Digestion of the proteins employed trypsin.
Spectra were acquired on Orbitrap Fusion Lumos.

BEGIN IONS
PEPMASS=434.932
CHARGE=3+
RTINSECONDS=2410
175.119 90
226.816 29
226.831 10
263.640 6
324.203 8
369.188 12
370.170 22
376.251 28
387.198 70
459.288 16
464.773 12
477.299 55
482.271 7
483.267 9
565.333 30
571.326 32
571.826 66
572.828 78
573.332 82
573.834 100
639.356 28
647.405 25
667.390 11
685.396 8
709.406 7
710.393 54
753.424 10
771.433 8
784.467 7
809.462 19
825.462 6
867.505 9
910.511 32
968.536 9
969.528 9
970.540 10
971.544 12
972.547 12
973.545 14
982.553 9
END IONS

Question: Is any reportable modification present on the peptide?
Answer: Yes, the peptide is modified: a TMTpro tag on the N-terminus.

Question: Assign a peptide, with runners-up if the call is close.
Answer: [+304.2071]-ATVALRPDR
Conf.: 99%
Not ruled out: none

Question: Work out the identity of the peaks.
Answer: y1 = 175.119, y4-NH3²⁺ = 263.640, y3-H2O = 369.188, y3-NH3 = 370.170, b1 = 376.251, y3 = 387.198, b2-H2O = 459.288, b2 = 477.299, internal LRPD = 482.271, y5-NH3 = 639.356, b4 = 647.405, y6-H2O = 709.406, y6-NH3 = 710.393, y7-NH3 = 809.462, y8-NH3 = 910.511

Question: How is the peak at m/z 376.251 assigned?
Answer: The annotation at m/z 376.251 is b1, which stands for the first residue (A), charge 1+.

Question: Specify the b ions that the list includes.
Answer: b1, b2 and b4.

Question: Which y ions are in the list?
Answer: y1 and y3.

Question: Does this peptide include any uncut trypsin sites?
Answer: No.